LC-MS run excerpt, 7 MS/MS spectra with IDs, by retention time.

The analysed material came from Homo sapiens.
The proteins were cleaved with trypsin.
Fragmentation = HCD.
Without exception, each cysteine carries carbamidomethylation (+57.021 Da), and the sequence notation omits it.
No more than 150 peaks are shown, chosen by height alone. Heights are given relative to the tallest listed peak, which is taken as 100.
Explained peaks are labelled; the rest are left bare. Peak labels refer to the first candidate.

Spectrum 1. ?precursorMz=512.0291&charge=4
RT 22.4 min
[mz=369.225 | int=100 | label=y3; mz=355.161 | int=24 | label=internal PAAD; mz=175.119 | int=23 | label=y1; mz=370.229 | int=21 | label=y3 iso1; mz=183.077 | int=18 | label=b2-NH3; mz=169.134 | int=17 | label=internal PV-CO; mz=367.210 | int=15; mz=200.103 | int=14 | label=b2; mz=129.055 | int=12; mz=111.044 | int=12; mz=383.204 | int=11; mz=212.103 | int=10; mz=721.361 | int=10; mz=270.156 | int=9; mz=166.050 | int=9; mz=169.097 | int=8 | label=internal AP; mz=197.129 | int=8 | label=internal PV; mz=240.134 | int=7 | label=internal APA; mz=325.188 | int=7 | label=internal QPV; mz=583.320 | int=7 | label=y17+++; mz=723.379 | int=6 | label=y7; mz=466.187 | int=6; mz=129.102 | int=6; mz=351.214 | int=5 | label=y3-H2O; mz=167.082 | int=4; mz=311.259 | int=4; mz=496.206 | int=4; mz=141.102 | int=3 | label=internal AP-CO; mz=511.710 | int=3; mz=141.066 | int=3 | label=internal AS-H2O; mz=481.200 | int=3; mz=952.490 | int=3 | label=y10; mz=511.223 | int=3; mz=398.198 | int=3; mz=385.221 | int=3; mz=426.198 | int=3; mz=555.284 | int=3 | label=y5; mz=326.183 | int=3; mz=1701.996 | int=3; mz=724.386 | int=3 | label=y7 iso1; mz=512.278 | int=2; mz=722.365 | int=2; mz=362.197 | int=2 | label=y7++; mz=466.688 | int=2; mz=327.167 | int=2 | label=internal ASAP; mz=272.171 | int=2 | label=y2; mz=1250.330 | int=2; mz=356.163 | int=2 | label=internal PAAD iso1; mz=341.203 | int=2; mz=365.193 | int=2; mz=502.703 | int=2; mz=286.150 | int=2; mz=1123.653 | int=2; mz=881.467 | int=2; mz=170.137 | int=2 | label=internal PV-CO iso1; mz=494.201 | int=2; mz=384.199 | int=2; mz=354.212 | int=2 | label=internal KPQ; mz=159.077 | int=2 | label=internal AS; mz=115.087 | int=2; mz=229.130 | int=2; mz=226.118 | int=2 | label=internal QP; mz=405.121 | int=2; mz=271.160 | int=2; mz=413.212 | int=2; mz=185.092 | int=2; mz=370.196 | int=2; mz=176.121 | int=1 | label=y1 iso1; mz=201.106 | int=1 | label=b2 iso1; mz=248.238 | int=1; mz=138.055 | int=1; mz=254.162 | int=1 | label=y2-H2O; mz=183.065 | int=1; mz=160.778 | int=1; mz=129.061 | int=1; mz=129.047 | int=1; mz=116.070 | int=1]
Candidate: AQPVQSKPQKASAPAADPPR isolated at M+1
Reliability: 90%
Intensity explained: 63%; Bonds covered: 8 of 19; Neutral mass: 2044.087 Da (M+1 peak)

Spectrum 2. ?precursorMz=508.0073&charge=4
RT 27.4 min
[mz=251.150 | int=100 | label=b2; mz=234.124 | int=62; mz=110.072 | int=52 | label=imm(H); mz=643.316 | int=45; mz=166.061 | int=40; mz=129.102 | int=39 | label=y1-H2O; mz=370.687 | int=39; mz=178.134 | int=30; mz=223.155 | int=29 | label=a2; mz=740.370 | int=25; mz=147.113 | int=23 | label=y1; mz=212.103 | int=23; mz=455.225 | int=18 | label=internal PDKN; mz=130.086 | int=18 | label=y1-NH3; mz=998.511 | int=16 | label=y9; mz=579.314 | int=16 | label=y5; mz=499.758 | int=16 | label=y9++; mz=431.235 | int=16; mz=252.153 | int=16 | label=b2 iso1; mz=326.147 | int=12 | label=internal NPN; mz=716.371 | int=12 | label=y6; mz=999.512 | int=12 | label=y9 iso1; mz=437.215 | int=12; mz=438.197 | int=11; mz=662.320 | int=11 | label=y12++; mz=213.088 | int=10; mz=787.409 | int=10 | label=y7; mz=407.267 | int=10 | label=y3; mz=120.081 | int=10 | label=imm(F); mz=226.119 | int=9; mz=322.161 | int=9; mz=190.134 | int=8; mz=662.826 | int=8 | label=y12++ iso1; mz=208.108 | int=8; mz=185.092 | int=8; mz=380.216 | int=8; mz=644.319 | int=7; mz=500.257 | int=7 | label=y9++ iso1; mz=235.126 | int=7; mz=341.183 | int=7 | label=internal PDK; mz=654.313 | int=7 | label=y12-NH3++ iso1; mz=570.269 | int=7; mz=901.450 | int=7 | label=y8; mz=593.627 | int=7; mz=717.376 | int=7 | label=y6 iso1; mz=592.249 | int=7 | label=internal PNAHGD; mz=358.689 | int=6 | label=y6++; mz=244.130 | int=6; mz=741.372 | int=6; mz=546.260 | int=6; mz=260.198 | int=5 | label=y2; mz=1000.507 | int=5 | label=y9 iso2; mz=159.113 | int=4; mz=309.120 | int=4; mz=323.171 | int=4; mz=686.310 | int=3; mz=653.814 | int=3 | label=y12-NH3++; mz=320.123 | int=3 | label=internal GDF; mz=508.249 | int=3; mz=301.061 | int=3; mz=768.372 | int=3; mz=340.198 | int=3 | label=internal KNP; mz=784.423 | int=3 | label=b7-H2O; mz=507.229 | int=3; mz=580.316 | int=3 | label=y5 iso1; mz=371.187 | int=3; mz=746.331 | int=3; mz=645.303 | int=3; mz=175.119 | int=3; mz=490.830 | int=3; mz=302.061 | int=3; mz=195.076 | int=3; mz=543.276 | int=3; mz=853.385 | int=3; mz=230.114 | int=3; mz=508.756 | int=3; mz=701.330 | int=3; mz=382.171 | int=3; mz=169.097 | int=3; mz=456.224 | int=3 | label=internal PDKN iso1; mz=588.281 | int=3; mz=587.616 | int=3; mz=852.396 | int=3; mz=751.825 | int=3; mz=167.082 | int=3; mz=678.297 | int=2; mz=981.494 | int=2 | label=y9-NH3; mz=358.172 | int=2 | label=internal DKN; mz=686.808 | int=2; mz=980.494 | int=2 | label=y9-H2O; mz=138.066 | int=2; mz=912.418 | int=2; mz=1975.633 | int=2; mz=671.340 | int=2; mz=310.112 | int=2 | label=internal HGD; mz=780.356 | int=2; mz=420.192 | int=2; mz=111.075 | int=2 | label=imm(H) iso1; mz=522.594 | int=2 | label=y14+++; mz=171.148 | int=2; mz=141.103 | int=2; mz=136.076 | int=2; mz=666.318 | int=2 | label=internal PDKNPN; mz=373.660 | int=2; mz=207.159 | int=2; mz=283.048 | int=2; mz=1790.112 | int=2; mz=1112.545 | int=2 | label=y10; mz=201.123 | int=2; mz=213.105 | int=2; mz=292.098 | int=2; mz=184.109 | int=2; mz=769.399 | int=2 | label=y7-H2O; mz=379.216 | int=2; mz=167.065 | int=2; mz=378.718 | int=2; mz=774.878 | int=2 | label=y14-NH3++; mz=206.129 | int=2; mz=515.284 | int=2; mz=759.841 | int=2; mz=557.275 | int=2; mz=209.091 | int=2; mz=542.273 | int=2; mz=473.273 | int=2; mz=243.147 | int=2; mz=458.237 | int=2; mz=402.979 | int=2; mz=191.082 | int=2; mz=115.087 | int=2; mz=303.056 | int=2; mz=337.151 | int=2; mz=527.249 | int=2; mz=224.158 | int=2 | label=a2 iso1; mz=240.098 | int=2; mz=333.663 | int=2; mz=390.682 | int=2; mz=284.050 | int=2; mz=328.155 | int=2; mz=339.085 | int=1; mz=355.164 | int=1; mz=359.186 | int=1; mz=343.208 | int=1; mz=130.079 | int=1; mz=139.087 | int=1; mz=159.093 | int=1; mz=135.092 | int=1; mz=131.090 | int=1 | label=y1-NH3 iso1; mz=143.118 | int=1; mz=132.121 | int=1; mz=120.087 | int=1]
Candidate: LHPDKNPNNPNAHGDFLK isolated at M+1
Reliability: 90%
Intensity explained: 48%; Bonds covered: 12 of 17; Neutral mass: 2028.000 Da (M+1 peak)

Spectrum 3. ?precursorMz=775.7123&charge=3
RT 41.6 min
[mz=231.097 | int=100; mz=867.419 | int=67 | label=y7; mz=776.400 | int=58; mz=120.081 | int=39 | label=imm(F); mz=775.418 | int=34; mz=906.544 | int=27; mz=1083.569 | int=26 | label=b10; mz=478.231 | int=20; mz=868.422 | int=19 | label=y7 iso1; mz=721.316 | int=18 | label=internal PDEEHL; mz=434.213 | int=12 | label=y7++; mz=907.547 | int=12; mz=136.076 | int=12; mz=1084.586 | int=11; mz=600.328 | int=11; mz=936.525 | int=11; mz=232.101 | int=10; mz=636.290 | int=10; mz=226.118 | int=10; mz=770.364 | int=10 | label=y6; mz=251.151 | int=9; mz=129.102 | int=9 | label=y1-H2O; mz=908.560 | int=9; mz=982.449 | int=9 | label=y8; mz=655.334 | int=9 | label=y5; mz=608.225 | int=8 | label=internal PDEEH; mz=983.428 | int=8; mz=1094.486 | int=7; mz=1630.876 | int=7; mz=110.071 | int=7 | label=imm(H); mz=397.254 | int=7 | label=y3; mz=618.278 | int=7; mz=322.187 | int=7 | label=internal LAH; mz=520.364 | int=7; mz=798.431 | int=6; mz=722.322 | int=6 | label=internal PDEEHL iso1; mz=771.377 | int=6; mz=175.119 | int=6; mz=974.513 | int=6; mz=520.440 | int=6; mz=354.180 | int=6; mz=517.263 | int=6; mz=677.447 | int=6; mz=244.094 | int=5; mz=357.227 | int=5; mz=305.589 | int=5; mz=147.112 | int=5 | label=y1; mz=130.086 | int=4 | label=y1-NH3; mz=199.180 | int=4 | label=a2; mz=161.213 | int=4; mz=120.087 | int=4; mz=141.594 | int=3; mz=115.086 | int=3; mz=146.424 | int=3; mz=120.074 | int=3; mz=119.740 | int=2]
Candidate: ILAHLTGTEFMQDPDEEHLK isolated at M+1
Reliability: 90%
Intensity explained: 36%; Bonds covered: 7 of 19; Neutral mass: 2324.115 Da (M+1 peak)

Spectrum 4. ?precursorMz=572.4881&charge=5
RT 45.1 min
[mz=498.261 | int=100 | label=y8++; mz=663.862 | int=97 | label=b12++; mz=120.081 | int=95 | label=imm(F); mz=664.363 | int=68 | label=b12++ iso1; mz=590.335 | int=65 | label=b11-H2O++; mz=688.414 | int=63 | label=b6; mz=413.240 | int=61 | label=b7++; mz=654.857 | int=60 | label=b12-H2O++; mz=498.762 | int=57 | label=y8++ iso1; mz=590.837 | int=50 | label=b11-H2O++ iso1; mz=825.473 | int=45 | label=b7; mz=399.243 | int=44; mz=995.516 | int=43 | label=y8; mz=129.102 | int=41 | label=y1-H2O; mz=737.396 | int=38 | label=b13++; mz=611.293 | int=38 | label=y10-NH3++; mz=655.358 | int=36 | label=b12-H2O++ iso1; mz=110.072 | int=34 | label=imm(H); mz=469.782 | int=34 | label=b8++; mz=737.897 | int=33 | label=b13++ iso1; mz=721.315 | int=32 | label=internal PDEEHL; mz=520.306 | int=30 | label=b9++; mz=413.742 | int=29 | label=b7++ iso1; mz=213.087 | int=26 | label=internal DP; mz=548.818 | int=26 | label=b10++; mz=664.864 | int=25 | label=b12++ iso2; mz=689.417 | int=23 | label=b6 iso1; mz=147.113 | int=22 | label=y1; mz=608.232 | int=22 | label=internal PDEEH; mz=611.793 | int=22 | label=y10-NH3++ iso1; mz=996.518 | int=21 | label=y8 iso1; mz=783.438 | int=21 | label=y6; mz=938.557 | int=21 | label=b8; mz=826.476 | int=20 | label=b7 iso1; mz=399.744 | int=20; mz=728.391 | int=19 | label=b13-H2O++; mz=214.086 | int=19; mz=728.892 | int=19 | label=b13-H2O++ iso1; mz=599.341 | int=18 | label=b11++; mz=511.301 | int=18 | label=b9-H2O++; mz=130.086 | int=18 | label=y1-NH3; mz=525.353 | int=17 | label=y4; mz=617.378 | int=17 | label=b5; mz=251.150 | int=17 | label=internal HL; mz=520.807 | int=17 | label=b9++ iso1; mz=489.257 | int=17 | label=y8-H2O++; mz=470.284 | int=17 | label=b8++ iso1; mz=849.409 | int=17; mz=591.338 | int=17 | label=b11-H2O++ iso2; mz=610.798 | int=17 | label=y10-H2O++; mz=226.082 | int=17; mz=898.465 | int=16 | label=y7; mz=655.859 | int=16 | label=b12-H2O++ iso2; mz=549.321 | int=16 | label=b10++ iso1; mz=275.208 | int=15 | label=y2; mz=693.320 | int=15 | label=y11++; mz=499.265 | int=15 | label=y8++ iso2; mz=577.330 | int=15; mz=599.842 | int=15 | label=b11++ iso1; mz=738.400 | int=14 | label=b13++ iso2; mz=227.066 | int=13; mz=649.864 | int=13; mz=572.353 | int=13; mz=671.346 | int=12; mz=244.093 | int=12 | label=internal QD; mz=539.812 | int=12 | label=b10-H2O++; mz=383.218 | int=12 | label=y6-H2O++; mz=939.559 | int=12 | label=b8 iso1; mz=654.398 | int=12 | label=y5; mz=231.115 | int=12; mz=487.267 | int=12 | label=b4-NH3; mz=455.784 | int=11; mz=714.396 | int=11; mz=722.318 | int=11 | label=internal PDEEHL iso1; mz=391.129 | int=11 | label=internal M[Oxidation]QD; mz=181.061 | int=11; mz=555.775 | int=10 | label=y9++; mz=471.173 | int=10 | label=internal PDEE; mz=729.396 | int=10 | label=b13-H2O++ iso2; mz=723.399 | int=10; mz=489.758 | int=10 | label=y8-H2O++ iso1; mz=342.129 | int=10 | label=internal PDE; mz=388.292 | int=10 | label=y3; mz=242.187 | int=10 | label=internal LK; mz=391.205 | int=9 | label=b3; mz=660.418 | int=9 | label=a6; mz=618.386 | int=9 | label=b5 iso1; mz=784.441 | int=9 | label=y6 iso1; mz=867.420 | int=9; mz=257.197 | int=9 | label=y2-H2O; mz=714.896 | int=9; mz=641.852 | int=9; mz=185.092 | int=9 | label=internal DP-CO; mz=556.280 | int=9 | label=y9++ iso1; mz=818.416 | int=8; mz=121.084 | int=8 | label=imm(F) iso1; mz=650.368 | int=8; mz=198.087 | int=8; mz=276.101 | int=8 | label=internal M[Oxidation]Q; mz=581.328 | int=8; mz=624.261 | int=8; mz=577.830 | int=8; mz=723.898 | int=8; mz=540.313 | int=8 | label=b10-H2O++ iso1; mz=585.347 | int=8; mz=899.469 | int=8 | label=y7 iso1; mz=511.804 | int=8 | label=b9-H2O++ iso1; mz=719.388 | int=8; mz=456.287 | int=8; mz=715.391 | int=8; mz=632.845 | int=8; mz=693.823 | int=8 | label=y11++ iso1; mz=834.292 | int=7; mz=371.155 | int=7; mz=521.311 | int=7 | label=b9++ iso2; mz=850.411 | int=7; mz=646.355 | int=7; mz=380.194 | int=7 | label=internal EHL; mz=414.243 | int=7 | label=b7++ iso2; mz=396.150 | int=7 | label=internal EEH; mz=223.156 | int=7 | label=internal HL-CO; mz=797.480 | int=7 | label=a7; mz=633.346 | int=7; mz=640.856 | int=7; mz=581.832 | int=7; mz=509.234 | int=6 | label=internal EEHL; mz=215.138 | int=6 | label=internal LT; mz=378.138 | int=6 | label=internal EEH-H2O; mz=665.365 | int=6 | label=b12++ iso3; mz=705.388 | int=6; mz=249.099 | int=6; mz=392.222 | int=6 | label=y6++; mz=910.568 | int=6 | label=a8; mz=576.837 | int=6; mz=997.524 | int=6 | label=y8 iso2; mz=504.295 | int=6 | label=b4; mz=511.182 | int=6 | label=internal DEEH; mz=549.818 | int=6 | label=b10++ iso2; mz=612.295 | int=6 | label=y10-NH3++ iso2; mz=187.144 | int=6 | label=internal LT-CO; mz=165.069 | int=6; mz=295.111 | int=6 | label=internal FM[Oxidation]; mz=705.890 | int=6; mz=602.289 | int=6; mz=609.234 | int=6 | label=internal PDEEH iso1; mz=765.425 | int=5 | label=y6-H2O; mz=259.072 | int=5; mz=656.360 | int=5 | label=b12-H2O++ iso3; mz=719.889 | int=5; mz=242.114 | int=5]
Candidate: SFRILAHLTGTEFM[Oxidation]QDPDEEHLKK
Reliability: 99%
Precursor error: -1.0 ppm; Intensity explained: 82%; Bonds covered: 20 of 23; Neutral mass: 2857.404 Da

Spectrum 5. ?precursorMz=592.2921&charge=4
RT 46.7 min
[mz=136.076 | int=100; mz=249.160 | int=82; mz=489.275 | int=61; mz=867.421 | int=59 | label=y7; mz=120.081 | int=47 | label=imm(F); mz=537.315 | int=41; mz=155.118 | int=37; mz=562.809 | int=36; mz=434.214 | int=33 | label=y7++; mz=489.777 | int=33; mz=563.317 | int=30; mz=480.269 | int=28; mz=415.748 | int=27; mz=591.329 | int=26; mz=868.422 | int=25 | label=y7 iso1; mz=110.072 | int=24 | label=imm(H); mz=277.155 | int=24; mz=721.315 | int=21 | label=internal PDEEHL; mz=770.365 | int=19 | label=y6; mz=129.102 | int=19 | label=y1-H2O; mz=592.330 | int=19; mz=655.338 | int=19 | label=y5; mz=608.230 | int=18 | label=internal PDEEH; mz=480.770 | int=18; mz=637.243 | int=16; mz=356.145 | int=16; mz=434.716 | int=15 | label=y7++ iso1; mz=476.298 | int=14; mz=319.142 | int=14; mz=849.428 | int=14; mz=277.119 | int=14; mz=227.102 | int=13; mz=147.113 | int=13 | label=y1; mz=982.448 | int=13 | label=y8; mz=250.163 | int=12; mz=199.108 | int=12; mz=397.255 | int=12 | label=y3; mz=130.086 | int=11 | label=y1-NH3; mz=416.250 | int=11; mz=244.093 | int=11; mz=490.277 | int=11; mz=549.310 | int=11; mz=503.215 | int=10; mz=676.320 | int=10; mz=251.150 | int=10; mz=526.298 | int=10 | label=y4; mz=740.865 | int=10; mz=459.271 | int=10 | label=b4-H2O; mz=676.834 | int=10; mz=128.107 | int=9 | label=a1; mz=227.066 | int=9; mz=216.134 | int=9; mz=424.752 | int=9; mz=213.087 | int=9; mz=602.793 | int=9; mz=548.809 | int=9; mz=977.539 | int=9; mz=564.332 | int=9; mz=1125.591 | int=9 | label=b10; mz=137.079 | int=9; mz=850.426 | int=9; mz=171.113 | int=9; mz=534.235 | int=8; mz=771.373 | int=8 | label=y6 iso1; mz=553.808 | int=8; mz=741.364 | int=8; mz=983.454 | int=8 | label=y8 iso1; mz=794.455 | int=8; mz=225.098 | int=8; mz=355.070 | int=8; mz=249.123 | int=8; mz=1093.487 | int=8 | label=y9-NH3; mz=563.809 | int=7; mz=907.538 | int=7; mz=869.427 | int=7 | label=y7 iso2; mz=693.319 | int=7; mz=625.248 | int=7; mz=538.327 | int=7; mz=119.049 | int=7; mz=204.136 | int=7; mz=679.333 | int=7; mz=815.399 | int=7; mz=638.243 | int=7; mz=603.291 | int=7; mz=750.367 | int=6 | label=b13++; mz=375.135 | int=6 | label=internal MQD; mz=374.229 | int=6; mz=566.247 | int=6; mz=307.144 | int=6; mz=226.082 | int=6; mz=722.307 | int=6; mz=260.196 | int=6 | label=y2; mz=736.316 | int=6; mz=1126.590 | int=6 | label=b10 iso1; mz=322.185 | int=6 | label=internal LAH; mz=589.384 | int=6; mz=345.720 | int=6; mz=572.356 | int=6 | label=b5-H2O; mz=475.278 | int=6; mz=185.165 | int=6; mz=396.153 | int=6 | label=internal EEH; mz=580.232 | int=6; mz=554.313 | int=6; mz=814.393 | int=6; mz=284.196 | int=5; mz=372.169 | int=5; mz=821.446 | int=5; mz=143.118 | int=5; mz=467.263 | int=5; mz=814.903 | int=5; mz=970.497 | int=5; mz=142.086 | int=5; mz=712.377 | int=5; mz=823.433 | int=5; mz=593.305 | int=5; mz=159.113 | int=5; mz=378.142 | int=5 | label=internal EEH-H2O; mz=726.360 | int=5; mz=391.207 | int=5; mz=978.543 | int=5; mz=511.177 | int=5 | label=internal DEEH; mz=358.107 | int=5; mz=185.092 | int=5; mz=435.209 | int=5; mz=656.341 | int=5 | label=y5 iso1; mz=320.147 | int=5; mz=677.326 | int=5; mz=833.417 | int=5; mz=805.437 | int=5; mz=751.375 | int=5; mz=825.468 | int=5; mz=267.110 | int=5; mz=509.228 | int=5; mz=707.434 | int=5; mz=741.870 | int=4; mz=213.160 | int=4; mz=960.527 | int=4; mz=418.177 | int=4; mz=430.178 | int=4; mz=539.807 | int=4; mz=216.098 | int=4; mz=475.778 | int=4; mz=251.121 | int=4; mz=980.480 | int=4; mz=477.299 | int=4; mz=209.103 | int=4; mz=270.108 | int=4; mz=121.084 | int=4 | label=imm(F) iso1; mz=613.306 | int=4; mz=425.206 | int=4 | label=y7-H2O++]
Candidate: [Acetyl]-ILAHLTGTEFMQDPDEEHLK
Reliability: 90%
Precursor error: +5.6 ppm; Intensity explained: 27%; Bonds covered: 9 of 19; Neutral mass: 2365.139 Da

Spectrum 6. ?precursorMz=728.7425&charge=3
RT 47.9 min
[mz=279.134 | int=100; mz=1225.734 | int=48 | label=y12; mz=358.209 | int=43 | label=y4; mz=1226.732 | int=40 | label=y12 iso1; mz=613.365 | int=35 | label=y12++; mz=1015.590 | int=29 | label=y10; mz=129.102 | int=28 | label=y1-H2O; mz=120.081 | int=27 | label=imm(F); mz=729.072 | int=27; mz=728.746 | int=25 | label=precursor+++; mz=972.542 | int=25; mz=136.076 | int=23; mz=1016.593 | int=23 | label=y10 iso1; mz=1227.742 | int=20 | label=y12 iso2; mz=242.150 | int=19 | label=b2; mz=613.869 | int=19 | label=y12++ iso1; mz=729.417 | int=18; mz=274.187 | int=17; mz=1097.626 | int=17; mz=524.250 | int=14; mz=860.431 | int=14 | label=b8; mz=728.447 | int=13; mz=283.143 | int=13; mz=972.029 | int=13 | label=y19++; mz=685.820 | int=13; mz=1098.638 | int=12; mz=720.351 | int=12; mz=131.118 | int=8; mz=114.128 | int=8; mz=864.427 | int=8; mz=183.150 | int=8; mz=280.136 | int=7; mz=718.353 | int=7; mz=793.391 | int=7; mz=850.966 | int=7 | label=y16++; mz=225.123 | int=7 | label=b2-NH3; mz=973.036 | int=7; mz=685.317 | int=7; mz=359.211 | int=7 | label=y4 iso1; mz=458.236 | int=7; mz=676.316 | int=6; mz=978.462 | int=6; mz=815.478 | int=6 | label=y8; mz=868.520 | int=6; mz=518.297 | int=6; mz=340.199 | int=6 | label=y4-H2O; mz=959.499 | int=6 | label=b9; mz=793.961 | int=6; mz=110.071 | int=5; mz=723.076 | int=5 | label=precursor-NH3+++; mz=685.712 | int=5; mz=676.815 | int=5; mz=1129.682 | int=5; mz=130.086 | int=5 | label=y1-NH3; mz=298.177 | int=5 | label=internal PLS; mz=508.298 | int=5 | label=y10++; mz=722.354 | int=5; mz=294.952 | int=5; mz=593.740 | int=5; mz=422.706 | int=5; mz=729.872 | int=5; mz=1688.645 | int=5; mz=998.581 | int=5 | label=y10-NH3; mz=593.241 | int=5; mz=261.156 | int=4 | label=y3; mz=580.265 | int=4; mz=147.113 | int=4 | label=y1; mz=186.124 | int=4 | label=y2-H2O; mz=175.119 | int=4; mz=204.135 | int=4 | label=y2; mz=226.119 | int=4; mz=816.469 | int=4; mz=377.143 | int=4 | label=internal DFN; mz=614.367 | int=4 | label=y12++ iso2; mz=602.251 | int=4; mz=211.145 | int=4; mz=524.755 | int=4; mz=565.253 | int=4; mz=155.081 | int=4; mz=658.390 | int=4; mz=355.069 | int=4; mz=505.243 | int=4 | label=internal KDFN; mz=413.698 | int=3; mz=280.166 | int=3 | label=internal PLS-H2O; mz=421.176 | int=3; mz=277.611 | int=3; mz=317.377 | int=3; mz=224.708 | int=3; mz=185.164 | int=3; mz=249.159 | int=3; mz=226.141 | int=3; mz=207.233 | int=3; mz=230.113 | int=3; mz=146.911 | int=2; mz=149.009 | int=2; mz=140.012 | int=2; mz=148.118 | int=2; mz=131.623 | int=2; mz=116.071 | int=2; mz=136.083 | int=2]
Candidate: LQGGKDFNVPLSISRLTPGGK
Reliability: 99%
Precursor error: -0.3 ppm; Intensity explained: 46%; Bonds covered: 10 of 20; Neutral mass: 2183.206 Da

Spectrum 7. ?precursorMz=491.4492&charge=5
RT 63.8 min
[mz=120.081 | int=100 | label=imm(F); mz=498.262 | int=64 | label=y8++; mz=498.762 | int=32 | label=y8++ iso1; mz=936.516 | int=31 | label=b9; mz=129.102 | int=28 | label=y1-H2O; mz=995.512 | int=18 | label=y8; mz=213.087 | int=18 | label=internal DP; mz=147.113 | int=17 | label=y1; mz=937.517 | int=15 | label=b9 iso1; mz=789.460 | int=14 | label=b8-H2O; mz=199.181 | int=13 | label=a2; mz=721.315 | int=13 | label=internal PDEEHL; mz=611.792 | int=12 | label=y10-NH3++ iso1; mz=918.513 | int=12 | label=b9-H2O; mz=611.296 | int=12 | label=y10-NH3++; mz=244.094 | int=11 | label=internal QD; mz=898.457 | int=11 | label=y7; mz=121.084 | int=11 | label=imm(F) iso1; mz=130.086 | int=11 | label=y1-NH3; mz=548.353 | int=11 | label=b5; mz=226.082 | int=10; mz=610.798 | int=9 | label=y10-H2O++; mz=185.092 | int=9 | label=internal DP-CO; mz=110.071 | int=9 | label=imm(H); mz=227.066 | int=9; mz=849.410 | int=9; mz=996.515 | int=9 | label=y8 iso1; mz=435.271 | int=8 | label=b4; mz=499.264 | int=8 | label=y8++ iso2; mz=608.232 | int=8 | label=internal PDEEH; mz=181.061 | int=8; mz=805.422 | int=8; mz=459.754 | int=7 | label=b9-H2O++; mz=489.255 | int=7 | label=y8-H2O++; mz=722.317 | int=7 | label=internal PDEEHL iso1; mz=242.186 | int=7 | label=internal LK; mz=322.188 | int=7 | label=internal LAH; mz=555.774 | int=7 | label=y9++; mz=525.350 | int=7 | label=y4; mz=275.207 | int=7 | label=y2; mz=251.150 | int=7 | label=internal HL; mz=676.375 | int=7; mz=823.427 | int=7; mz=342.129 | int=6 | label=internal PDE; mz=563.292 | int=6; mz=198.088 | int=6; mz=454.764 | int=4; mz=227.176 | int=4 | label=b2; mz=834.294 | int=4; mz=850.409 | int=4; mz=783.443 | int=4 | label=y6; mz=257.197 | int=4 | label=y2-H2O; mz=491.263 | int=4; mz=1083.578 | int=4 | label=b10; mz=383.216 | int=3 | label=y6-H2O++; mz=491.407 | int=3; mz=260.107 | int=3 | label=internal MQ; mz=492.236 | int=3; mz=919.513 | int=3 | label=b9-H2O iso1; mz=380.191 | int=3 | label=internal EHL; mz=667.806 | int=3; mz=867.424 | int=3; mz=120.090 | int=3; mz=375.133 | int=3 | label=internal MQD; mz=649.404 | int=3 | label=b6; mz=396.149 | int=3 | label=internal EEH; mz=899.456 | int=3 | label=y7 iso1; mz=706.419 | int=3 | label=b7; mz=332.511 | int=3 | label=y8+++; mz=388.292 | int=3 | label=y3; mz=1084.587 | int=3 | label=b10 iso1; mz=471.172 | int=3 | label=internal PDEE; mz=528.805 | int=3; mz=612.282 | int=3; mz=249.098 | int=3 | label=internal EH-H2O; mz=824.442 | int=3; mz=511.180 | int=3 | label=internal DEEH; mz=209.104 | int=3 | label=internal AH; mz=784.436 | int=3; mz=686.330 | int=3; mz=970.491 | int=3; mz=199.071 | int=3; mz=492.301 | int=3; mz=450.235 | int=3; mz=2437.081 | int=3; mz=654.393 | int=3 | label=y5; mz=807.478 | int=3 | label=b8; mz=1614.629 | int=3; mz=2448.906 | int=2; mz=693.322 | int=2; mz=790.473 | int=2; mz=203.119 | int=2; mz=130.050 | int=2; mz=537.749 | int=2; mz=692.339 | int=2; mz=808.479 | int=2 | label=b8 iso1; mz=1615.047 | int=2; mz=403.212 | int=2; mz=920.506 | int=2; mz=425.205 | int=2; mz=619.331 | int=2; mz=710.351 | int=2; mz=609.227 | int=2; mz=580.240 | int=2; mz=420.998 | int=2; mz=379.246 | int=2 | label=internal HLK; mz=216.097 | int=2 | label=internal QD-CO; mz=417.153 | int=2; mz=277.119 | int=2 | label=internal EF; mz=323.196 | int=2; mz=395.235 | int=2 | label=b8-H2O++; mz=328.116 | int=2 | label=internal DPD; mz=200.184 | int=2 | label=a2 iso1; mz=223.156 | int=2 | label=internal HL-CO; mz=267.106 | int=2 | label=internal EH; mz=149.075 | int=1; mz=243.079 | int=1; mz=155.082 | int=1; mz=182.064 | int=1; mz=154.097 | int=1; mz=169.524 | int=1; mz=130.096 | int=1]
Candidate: ILAHLTGTEFMQDPDEEHLKK isolated at M+1
Reliability: 90%
Intensity explained: 79%; Bonds covered: 17 of 20; Neutral mass: 2452.210 Da (M+1 peak)